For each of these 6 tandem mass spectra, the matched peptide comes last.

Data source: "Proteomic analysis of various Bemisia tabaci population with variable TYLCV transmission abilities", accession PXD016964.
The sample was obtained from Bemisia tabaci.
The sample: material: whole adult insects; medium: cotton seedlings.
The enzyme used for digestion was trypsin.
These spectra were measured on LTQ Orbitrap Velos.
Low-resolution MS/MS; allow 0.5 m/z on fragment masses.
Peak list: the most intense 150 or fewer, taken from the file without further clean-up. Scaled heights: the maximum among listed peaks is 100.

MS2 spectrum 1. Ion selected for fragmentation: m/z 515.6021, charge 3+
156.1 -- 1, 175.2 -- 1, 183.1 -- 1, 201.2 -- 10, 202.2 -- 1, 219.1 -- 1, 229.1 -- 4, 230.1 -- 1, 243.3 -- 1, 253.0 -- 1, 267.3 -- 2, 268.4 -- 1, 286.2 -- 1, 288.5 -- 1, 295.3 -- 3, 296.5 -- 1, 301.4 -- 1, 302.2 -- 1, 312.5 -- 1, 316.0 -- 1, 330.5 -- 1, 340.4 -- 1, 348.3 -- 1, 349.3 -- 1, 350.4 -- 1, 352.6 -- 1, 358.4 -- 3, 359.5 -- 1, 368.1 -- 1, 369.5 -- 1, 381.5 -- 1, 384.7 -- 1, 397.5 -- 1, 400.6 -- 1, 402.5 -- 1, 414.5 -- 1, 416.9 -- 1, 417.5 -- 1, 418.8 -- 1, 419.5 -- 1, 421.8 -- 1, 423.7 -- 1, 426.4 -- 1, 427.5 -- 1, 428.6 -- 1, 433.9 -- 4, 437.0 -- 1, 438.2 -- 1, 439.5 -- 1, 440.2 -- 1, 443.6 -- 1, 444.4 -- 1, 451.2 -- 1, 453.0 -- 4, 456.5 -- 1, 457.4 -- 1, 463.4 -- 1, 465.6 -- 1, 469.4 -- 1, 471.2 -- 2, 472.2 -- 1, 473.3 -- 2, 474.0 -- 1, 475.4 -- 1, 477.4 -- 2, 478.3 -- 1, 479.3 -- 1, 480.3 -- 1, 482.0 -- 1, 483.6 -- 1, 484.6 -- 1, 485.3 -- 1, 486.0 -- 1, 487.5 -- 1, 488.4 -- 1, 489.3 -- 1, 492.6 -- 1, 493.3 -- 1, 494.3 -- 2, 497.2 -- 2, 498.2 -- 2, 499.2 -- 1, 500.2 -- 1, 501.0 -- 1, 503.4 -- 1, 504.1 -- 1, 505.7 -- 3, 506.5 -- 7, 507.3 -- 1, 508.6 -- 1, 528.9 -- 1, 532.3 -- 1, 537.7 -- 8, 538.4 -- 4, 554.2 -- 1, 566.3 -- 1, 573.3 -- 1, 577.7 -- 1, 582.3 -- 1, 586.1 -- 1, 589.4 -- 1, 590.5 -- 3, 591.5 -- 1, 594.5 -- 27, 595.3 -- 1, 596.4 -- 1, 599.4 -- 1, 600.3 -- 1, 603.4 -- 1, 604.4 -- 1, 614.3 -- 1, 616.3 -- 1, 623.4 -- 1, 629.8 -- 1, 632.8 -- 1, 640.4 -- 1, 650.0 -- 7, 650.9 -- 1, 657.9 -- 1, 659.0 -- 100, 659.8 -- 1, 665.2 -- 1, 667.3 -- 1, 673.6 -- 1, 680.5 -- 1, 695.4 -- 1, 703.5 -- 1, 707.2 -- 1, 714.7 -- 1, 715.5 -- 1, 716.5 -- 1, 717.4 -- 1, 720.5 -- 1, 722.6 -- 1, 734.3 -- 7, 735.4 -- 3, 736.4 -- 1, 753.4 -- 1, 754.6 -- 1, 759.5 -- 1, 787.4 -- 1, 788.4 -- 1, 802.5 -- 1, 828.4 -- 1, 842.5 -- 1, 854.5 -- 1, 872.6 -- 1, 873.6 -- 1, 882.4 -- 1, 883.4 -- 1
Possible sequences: {"DIEIELDEEKRR": "high, 90%"}
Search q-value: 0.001
From protein: Myosin tail domain-containing protein (BEMITA_LOCUS10627, A0A9P0ADE7)
Measured neutral mass: 1543.784 Da
Order not fixed by the main ion series: E5-R12
Peak assignments: 201.2 a2, 229.1 b2, 358.4 b3, 359.5 b3 13C, 477.4 y11³⁺, 537.7 y8²⁺, 594.5 y9²⁺, 650.0 y10-H2O²⁺, 659.0 y10²⁺

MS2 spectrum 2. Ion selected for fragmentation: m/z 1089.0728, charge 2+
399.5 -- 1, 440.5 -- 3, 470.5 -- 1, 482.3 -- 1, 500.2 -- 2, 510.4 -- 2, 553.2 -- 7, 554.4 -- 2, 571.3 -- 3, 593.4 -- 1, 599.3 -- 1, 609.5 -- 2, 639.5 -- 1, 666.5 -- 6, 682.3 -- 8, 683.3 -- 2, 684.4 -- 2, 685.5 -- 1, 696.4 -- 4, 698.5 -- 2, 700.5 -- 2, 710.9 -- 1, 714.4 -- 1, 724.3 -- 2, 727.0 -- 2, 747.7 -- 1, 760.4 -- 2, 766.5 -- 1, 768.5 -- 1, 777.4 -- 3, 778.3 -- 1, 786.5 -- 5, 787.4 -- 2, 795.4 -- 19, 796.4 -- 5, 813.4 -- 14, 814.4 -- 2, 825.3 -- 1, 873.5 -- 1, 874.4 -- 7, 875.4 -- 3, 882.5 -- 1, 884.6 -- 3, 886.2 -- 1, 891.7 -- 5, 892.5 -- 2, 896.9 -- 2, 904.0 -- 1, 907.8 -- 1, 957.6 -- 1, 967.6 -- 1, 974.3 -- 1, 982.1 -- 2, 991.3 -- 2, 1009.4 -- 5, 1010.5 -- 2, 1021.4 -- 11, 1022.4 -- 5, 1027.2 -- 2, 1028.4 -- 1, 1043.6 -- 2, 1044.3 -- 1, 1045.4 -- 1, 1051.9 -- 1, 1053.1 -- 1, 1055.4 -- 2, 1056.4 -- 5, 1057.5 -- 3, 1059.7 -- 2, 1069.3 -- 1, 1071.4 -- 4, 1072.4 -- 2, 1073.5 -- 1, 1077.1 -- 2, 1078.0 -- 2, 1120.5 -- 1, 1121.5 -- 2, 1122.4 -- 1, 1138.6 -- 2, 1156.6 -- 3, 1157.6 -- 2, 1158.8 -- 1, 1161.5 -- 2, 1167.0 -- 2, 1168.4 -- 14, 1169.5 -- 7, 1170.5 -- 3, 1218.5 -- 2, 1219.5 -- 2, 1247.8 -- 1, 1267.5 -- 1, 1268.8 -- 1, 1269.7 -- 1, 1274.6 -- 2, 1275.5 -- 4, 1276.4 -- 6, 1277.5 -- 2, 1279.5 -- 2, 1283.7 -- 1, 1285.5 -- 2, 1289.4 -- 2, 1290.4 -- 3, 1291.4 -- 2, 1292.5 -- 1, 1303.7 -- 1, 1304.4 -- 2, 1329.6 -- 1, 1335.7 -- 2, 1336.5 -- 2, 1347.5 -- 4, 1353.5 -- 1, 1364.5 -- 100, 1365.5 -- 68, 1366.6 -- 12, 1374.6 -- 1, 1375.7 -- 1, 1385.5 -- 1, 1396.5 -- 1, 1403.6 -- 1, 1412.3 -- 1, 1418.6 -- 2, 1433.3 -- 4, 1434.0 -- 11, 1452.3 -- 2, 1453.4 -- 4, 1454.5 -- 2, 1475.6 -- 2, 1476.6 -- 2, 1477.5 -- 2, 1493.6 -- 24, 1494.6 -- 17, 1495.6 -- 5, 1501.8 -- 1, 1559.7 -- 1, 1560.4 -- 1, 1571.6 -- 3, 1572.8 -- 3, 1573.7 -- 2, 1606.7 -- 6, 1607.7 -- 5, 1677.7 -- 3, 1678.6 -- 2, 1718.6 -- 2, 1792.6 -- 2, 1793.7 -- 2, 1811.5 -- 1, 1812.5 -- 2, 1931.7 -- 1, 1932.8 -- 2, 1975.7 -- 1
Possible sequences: {"LTVADALEPVFFNNGETIVK": "very high, 99%"}
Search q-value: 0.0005
From protein: Cyclic nucleotide-binding domain-containing protein (BEMITA_LOCUS7585, A0A9P0G259)
Measured neutral mass: 2176.131 Da
Order not fixed by the main ion series: L1-D5, P9-V10, N13-K20
Peak assignments: 553.2 b6-H2O, 554.4 b6-H2O 13C, 795.4 b8-H2O, 796.4 b8-H2O 13C, 813.4 b8, 814.4 b8 13C, 874.4 y8, 875.4 y8 13C, 1009.4 b10, 1010.5 b10 13C, 1021.4 y9, 1022.4 y9 13C, 1156.6 b11, 1157.6 b11 13C, 1168.4 y10, 1169.5 y10 13C, 1275.5 a12, 1347.5 y12-NH3, 1364.5 y12, 1365.5 y12 13C, 1493.6 y13, 1494.6 y13 13C, 1571.6 b15-NH3, 1606.7 y14, 1607.7 y14 13C, 1677.7 y15, 1678.6 y15 13C

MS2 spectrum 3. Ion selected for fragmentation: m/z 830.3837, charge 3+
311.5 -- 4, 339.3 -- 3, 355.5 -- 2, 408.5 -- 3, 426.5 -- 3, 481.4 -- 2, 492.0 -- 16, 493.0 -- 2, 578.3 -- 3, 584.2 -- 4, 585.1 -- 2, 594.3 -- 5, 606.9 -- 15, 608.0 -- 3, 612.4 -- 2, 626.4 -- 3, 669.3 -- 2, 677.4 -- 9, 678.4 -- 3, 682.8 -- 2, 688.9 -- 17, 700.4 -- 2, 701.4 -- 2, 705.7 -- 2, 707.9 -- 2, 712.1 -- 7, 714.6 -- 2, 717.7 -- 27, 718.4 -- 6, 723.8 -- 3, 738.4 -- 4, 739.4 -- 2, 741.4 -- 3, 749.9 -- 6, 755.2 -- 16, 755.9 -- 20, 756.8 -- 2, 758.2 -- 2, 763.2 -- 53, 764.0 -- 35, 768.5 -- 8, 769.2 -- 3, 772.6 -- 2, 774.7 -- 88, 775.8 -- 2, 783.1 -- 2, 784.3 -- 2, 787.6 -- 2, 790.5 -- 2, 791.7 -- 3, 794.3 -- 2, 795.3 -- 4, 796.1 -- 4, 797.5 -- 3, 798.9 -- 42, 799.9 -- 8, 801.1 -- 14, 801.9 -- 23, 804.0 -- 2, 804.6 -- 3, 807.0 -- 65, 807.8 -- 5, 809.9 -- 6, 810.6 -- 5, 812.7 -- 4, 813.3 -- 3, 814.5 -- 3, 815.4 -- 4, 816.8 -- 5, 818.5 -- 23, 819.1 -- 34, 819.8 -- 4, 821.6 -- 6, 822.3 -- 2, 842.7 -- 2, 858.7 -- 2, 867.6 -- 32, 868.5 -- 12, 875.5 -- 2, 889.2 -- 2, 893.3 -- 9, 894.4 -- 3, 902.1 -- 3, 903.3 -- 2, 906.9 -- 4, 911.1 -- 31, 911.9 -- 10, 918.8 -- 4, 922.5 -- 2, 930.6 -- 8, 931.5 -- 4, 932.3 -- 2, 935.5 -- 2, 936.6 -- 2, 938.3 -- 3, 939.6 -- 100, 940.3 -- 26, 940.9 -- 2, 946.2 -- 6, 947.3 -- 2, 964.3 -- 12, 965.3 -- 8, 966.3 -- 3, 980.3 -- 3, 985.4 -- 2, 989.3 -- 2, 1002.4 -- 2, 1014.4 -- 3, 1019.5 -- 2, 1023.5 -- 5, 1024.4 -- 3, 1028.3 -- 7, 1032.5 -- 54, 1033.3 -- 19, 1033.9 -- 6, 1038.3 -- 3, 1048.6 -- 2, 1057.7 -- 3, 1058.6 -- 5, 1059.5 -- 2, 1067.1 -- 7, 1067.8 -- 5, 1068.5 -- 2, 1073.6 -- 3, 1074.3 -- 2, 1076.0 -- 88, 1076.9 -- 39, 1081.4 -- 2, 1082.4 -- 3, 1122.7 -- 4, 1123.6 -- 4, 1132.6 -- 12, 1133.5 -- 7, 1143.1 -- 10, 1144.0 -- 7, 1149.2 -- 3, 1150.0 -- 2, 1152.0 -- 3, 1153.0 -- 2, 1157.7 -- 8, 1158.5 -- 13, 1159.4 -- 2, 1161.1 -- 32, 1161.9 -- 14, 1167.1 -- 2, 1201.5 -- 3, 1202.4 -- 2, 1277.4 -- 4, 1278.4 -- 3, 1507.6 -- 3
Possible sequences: {"APGLSWGSHAPSETEC(mmts)RPYIER": "very high, 99%"}
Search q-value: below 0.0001
From protein: Dynamin-type G domain-containing protein (BEMITA_LOCUS6268, A0A9P0F0W2)
Measured neutral mass: 2488.129 Da
Order not fixed by the main ion series: P11-E13, T14-E15, C16-R17, P18-R22
Peak assignments: 492.0 y7²⁺, 606.9 y9²⁺, 612.4 b6, 669.3 b7, 677.4 y5, 678.4 y5 13C, 688.9 y17³⁺, 717.7 y18³⁺, 763.2 y12²⁺, 768.5 y20-H2O³⁺, 774.7 y20³⁺, 798.9 y13²⁺, 807.0 y21³⁺, 867.6 y14²⁺, 893.3 b9, 894.4 b9 13C, 911.1 y15²⁺, 939.6 y16²⁺, 964.3 b10 or y7-H2O, 1032.5 y17²⁺, 1076.0 y18²⁺, 1132.6 y19²⁺, 1161.1 y20²⁺

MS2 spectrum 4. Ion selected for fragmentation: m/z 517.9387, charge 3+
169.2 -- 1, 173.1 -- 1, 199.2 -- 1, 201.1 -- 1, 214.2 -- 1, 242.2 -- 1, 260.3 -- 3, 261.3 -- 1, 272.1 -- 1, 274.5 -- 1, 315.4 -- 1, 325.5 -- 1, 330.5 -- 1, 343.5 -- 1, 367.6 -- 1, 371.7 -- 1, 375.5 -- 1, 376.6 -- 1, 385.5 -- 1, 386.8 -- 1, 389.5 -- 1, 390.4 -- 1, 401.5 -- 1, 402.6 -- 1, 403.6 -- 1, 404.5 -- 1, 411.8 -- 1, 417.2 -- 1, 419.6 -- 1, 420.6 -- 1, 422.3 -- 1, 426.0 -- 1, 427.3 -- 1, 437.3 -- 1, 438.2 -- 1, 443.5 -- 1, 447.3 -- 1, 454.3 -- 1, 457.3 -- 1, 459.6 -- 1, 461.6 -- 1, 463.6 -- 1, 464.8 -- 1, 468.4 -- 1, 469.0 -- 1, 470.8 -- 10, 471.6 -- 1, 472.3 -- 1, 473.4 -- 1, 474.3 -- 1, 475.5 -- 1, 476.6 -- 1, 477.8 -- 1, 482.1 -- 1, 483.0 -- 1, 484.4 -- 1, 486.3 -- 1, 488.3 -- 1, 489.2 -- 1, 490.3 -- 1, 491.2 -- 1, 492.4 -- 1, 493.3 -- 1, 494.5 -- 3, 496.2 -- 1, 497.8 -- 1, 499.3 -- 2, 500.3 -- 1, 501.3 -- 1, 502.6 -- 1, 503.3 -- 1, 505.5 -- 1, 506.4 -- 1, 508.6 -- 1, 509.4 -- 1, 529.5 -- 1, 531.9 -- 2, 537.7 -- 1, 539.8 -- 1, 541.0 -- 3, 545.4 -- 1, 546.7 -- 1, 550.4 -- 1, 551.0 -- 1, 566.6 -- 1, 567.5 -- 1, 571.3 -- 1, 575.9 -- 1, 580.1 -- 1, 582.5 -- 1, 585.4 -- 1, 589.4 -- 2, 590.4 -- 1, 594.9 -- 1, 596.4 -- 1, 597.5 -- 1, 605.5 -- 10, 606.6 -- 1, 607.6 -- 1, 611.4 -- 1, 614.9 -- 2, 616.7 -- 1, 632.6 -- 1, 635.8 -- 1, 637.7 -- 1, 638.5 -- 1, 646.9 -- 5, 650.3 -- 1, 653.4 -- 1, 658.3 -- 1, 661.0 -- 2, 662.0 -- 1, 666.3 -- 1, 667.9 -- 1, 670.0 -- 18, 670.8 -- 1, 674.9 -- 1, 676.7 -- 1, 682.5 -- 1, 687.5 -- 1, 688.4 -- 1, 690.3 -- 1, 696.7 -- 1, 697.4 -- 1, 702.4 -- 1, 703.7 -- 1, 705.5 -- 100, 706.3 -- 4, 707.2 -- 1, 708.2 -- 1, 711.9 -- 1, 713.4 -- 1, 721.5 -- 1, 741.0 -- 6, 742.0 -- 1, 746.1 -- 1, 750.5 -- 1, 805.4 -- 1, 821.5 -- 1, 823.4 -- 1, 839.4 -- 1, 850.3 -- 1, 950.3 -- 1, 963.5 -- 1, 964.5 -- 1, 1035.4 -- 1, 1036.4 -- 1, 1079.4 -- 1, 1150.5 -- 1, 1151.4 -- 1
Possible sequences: {"AAAEEIQHIVDDLK": "very high, 99%"}
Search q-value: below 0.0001
From protein: K Homology domain-containing protein (BEMITA_LOCUS978, A0A9P0EW62)
Measured neutral mass: 1550.794 Da
Order not fixed by the main ion series: I6-D12, L13-K14
Peak assignments: 260.3 y2, 470.8 y12³⁺, 494.5 y13³⁺, 541.0 y9²⁺, 605.5 y10²⁺, 646.9 b12²⁺, 670.0 y11²⁺, 705.5 y12²⁺, 741.0 y13²⁺

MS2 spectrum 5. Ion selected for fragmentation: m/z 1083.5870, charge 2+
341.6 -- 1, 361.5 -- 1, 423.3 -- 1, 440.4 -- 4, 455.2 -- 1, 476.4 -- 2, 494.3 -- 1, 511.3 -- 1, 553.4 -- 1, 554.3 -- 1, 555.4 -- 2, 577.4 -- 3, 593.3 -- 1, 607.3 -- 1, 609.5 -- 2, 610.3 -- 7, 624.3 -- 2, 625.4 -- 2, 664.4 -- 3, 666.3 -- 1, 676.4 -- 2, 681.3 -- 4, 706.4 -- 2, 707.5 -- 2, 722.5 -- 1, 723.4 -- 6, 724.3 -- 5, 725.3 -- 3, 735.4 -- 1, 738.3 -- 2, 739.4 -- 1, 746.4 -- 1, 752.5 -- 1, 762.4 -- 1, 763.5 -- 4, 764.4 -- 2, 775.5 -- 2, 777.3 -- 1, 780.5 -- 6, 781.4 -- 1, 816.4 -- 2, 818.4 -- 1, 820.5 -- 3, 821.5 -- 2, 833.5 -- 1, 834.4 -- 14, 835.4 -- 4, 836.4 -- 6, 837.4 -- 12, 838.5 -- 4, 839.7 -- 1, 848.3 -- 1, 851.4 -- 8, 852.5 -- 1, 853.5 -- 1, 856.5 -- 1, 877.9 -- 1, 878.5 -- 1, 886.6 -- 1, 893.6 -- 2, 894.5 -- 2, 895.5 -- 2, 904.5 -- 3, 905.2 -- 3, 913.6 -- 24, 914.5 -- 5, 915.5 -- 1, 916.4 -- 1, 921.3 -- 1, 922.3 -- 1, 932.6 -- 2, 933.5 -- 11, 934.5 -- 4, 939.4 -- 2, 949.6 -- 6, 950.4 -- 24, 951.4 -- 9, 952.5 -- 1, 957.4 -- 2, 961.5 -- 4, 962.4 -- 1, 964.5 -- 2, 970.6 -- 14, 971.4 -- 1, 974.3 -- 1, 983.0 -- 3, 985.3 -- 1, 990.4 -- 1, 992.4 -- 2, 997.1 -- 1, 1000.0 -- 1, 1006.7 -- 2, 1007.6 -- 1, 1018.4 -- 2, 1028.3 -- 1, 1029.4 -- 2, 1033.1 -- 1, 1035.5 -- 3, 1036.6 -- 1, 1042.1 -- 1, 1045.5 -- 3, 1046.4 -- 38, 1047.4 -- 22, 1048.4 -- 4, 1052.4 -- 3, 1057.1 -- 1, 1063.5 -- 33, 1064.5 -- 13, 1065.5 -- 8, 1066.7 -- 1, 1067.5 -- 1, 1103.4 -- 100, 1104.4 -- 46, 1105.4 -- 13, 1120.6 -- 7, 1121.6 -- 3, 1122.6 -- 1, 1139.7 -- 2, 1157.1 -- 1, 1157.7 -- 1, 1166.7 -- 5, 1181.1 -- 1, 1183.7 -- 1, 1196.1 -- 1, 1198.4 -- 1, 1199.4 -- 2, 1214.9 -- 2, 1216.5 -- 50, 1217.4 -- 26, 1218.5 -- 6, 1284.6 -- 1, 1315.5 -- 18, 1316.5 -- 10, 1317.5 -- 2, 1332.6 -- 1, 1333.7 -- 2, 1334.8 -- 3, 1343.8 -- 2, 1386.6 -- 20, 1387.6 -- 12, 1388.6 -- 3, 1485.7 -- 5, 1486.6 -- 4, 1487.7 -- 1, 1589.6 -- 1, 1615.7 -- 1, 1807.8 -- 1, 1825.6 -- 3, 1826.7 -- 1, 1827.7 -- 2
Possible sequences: {"ILNPNEVAVLGPDGTVTDTIK": "very high, 99%"}
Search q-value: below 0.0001
From protein: Dihydrolipoyl dehydrogenase (BEMITA_LOCUS11262, A0A7S5HGS6)
Measured neutral mass: 2165.159 Da
Order not fixed by the main ion series: P4-E6, P12-K21
Peak assignments: 681.3 b6, 834.4 y8 or b8-NH3, 851.4 b8, 852.5 b8 13C, 913.6 y18²⁺, 933.5 b9-NH3, 934.5 b9-NH3 13C, 950.4 b9, 951.4 b9 13C, 970.6 y19²⁺, 1035.5 a10, 1045.5 b10-H2O, 1046.4 y10, 1047.4 y10 13C, 1063.5 b10, 1064.5 b10 13C, 1103.4 y11, 1104.4 y11 13C, 1120.6 b11, 1121.6 b11 13C, 1216.5 y12, 1217.4 y12 13C, 1315.5 y13, 1316.5 y13 13C, 1386.6 y14, 1387.6 y14 13C, 1485.7 y15, 1486.6 y15 13C

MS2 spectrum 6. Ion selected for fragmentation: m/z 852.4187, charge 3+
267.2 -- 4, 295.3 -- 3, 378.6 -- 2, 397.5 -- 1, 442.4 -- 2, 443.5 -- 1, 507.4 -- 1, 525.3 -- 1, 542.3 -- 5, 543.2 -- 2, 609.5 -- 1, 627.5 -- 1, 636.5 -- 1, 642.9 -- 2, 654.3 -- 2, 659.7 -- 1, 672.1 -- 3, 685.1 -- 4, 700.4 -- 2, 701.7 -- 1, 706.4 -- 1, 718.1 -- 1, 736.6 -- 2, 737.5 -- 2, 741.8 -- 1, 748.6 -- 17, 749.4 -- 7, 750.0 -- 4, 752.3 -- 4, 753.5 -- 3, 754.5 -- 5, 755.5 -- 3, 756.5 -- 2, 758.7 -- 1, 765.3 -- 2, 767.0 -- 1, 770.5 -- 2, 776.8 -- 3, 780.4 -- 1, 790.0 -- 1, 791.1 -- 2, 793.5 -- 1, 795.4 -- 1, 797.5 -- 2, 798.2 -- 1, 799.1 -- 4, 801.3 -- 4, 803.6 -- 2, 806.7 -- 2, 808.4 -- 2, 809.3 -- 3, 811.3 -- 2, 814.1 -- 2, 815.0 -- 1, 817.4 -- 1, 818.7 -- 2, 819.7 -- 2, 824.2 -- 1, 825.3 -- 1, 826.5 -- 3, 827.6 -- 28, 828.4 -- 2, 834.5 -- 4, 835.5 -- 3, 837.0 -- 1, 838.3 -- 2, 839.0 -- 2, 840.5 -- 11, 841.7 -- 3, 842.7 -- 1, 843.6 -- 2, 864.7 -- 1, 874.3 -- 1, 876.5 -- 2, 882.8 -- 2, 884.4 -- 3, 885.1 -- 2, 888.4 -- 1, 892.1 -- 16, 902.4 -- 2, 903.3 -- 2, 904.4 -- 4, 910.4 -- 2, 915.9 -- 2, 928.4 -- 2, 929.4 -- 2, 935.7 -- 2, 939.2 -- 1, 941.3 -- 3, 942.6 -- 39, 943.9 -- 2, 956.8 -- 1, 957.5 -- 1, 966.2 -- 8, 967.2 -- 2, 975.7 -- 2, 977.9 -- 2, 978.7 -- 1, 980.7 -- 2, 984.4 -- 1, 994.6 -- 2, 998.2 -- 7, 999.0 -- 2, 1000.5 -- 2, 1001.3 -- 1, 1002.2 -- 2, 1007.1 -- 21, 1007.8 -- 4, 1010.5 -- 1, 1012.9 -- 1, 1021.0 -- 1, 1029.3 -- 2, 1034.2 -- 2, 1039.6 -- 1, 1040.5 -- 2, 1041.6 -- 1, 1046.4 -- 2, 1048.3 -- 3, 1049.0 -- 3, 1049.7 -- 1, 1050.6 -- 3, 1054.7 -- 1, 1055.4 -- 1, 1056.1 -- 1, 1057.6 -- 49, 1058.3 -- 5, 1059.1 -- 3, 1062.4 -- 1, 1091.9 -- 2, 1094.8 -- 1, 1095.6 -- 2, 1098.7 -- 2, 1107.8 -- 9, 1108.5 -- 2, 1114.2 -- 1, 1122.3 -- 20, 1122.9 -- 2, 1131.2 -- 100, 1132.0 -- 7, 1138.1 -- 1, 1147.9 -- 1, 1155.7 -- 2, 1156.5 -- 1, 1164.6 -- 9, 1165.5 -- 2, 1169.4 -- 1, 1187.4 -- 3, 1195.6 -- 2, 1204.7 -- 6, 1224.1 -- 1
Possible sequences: {"FFFTETEGVENMENKPIPAINK": "very high, 99%"}
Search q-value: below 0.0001
From protein: Laminin subunit alpha (BEMITA_LOCUS2320, A0A9P0EZU2)
Measured neutral mass: 2554.234 Da
Order not fixed by the main ion series: V9-E10, N11-E13, N14-I17, P18-K22
Peak assignments: 267.2 a2, 542.3 y5, 654.3 b5-H2O, 685.1 y12²⁺, 799.1 y14²⁺, 827.6 y15²⁺, 884.4 b7-H2O, 892.1 y16²⁺, 942.6 y17²⁺, 994.6 y9, 1007.1 y18²⁺, 1040.5 b9-H2O, 1041.6 b9-H2O 13C, 1057.6 y19²⁺, 1122.3 y20-H2O²⁺, 1131.2 y20²⁺, 1204.7 y21²⁺